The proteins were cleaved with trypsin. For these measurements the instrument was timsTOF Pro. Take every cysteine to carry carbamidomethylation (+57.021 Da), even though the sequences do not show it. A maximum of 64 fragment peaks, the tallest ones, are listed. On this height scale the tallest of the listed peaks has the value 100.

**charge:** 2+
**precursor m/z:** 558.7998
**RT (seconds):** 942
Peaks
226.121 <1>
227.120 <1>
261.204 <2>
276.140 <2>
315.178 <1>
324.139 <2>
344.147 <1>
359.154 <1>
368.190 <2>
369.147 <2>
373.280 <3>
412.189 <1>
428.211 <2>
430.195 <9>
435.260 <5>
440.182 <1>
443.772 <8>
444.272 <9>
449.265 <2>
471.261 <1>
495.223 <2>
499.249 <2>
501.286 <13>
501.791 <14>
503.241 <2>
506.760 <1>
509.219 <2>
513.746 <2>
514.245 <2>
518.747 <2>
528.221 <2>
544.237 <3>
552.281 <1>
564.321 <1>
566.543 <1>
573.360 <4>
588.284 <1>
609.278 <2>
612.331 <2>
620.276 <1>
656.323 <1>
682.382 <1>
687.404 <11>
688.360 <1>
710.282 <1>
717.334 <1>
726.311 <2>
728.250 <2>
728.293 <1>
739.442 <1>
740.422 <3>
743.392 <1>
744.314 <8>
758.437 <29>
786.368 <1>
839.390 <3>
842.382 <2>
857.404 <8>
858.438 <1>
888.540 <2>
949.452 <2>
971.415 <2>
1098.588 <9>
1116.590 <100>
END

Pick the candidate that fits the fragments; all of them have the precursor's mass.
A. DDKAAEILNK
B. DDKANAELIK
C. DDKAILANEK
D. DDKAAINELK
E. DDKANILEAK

Best fit: B

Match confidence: secure
Peak annotations:
373.28 → y3
573.36 → y5
687.40 → y6
758.44 → y7
443.77 → y8++
501.29 → y9++
359.15 → b3
430.20 → b4
544.24 → b5
744.31 → b7
857.40 → b8
740.42 → y7-H2O
435.26 → y8-NH3++
412.19 → b4-H2O
726.31 → b7-H2O
839.39 → b8-H2O
1116.59 → p
428.21 → int NAEL
444.27 → y8++ isotope
501.79 → y9++ isotope